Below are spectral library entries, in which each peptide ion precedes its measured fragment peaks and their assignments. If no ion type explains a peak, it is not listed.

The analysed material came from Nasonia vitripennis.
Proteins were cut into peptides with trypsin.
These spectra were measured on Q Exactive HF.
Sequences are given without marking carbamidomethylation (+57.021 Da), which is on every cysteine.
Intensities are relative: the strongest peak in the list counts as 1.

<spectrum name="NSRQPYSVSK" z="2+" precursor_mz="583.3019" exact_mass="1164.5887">
<mz>84.081 101.107 129.102 130.086 136.075 147.113 187.109 216.135 234.145 333.213 358.182 408.191 417.199 420.245 457.725 486.241 526.279 574.294 574.790 680.360 746.354 815.383 833.387 904.464 932.452 991.488 1019.491</mz>
<relInt>0.27 0.03 0.77 0.28 0.29 0.52 0.04 0.23 1.00 0.15 0.09 0.05 0.10 0.19 0.03 0.13 0.05 0.35 0.40 0.14 0.18 0.17 0.45 0.38 0.65 0.10 0.24</relInt>
<assignment>"K-NH3 immonium" "K immonium" "y1-H2O+" "y1-NH3+" "Y immonium" "y1+" "SV internal" "y2-H2O+" "y2+" "y3+" "b3+" "b7-H2O++" "b7++" "y4+" "b8-H2O++" "b4+" "y9++" "parent-H2O++" "parent-NH3++" "y6+" "b6+" "b7-H2O+" "b7+" "a8+" "b8+" "a9+" "b9+"</assignment>
</spectrum>
Assignment confidence: confident

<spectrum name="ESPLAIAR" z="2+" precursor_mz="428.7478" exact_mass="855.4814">
<mz>60.045 70.066 84.045 86.097 102.055 112.087 157.133 175.118 183.149 185.127 189.086 199.071 211.144 217.081 229.129 246.156 282.180 296.123 320.710 359.240 409.207 480.243 543.360 640.413</mz>
<relInt>0.03 0.74 0.04 0.46 0.08 0.02 0.05 0.24 0.50 0.05 0.23 0.17 0.25 0.07 0.05 0.34 0.09 0.26 1.00 0.33 0.16 0.05 0.43 0.32</relInt>
<assignment>"S immonium" "P immonium" "E-H2O immonium" "L/I immonium" "a1+" "R-NH3 immonium" "LA-CO internal" "y1+" "PL-CO internal" "LA internal" "a2+" "b2-H2O+" "PL internal" "b2+" "y2-NH3+" "y2+" "PLA internal" "b3-H2O+" "y6++" "y3+" "b4-H2O+" "b5-H2O+" "y5+" "y6+"</assignment>
</spectrum>
Assignment confidence: confident

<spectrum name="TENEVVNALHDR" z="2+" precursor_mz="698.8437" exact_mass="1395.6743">
<mz>102.055 110.071 175.119 203.102 216.096 226.081 231.097 244.092 251.149 290.145 325.149 327.129 343.160 345.141 427.204 457.155 474.181 540.285 545.252 556.222 573.251 583.797 611.327 672.325 690.322 708.342 725.367 824.436 923.505 1052.548 1166.588</mz>
<relInt>0.10 0.30 0.42 0.34 0.11 0.09 0.39 0.35 0.12 0.15 0.06 0.07 0.21 0.16 0.28 0.09 0.30 0.20 0.07 0.07 0.09 0.17 0.19 0.07 0.15 0.06 0.70 1.00 0.49 0.19 0.31</relInt>
<assignment>"E immonium" "H immonium" "y1+" "a2+" "EN-CO internal" "EN-H2O internal" "b2+" "EN internal" "LH internal" "y2+" "NEV-H2O internal" "b3-H2O+" "NEV internal" "b3+" "y3+" "b4-NH3+" "b4+" "y4+" "a5+" "b5-NH3+" "b5+" "y10++" "y5+" "b6+" "parent-NH3++" "y6-NH3+" "y6+" "y7+" "y8+" "y9+" "y10+"</assignment>
</spectrum>
Assignment confidence: confident